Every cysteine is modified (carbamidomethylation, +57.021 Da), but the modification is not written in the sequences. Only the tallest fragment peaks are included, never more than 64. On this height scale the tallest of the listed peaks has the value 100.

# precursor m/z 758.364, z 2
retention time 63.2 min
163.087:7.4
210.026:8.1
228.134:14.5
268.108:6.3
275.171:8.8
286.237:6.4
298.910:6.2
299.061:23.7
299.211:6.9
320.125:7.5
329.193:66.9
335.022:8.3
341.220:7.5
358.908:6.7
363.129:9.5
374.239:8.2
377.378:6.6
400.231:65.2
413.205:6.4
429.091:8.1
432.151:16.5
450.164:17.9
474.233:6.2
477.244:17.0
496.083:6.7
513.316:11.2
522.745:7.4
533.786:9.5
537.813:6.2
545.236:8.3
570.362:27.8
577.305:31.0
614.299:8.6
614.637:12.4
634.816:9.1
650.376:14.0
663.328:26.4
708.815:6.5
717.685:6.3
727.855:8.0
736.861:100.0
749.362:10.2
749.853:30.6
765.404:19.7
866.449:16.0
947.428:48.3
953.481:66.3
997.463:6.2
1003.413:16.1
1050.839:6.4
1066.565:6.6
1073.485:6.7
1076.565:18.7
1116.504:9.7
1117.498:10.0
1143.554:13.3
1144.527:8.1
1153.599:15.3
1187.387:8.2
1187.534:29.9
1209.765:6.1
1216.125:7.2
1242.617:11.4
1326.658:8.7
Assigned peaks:
y(3) 329.193
y(9) 953.481
y(4) 400.231
y(11)^2 577.305
precursor-NH3^2 749.853
b(11) 1187.534
y(13)^2 663.328
y(7) 765.404
b(4) 450.164
y(9)^2 477.244
b(4)-H2O 432.151
b(9) 1003.413
y(8) 866.449
y(11) 1153.599
y(6) 650.376
y(5) 513.316
precursor-H2O^2 749.362
b(10) isotope 1117.498
b(10) 1116.504
b(3) 363.129
y(10)^2 533.786
y(12)^2 634.816
b(5)-H2O 545.236
a(1) 163.087
y(10) 1066.565
Candidates: {"(carb)-FGDSISTDHIAPGR": "80%", "other": "20%"}

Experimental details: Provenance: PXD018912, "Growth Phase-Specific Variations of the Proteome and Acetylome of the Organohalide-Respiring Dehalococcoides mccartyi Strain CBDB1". Sample origin: Dehalococcoides mccartyi CBDB1. The sample: strain: CBDB1; material: cells; medium: carbonate-buffered synthetic medium with acetate, hydrogen and 1,2,3-trichlorobenzene. Proteins were cut into peptides with trypsin.